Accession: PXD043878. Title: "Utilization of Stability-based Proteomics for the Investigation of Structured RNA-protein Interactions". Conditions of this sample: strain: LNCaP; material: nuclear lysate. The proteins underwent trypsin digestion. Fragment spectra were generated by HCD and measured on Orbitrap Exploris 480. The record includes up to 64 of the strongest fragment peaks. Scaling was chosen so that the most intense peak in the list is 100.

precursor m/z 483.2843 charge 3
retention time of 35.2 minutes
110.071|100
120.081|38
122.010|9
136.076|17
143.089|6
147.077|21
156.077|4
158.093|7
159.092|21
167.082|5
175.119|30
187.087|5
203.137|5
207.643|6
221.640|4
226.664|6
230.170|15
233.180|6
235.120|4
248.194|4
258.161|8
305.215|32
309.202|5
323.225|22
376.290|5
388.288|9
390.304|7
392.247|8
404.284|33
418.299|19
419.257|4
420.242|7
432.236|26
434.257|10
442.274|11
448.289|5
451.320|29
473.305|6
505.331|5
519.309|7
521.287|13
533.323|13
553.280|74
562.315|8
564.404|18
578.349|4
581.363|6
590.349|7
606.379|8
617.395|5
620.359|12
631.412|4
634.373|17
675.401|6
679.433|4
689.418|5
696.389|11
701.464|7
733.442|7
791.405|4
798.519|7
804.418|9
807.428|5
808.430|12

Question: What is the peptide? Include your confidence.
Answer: [+304.2071]-VC[+45.9877]PPHLK[+304.2071] (99%)

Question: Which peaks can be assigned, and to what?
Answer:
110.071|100 imm H
120.081|38 unassigned
122.010|9 unassigned
136.076|17 unassigned
143.089|6 unassigned
147.077|21 unassigned
156.077|4 unassigned
158.093|7 unassigned
159.092|21 unassigned
167.082|5 unassigned
175.119|30 unassigned
187.087|5 unassigned
203.137|5 unassigned
207.643|6 unassigned
221.640|4 unassigned
226.664|6 unassigned
230.170|15 unassigned
233.180|6 unassigned
235.120|4 unassigned
248.194|4 unassigned
258.161|8 unassigned
305.215|32 tag ion
309.202|5 unassigned
323.225|22 unassigned
376.290|5 a1
388.288|9 unassigned
390.304|7 unassigned
392.247|8 unassigned
404.284|33 b1
418.299|19 unassigned
419.257|4 unassigned
420.242|7 unassigned
432.236|26 unassigned
434.257|10 unassigned
442.274|11 unassigned
448.289|5 y5++
451.320|29 y1
473.305|6 unassigned
505.331|5 unassigned
519.309|7 unassigned
521.287|13 unassigned
533.323|13 unassigned
553.280|74 b2
562.315|8 unassigned
564.404|18 y2
578.349|4 unassigned
581.363|6 unassigned
590.349|7 unassigned
606.379|8 unassigned
617.395|5 unassigned
620.359|12 unassigned
631.412|4 unassigned
634.373|17 unassigned
675.401|6 unassigned
679.433|4 unassigned
689.418|5 unassigned
696.389|11 unassigned
701.464|7 y3
733.442|7 unassigned
791.405|4 unassigned
798.519|7 y4
804.418|9 unassigned
807.428|5 unassigned
808.430|12 unassigned